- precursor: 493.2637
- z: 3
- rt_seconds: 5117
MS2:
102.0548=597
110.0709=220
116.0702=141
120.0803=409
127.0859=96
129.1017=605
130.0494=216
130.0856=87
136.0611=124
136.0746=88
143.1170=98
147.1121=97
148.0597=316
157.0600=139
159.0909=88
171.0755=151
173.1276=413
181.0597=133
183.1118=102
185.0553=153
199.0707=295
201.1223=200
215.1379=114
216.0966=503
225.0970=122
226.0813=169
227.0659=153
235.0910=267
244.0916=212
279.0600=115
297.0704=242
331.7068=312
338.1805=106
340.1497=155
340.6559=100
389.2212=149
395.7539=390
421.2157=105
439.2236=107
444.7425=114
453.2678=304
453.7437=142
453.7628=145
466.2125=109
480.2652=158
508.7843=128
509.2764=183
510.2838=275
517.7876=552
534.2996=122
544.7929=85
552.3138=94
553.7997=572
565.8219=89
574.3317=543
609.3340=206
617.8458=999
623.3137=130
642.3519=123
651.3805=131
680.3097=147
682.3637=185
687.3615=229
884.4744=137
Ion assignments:
617.8458,y10 2+
129.1017,y1-H2O
102.0548,imm E
517.7876,y8 2+
574.3317,y9 2+
216.0966,a2
120.0803,imm F
395.7539,y6 2+
453.2678,y7 2+
244.0916,b2
609.3340,y10-NH3 2+
682.3637,y11 2+
509.2764,y8-NH3 2+
226.0813,b2-H2O
227.0659,b2-NH3
508.7843,y8-H2O 2+
147.1121,y1
565.8219,y9-NH3 2+
130.0856,y1-NH3
What it could be: {"NESLEDALRRFK": 0.99}
PTMs: none | Chemical formula: C63H104N20O21 | Calculated mass: 1476.7685 Da | Mass error: +0.5 ppm | Share of listed intensity explained: 46% | Bonds covered: 7 of 11 | Species: Bacillus subtilis

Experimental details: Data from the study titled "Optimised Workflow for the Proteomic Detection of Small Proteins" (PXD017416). Origin (species): Bacillus subtilis subsp. subtilis str. 168. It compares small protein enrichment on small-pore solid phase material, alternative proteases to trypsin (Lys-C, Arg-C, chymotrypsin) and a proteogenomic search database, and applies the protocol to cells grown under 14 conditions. Sample details: strain: 168 trp+; material: cells (intracellular proteins); extract: Lys-C digest; method: Q Exactive, HCD. enzyme=trypsin. Fragmentation used: HCD.